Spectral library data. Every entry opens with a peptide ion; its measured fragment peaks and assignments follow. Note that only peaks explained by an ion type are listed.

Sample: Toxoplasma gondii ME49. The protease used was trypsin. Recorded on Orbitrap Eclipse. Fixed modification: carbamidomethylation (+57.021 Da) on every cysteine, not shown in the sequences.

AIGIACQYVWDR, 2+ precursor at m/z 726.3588
```
101.071 44 imm Q
133.042 43 imm C(cam)
136.075 89 imm Y
157.133 796 a2
159.092 103 imm W
175.119 444 y1
185.128 541 b2
242.150 999 b3
290.146 124 y2
327.239 368 a4
355.234 98 b4
360.134 64 ACQ internal
459.203 65 y3-NH3
473.217 54 IACQ internal
476.226 415 y3
575.296 248 y4
738.360 296 y5
1026.449 549 y7
1097.486 862 y8
1267.600 230 y10
```
Conf.: very high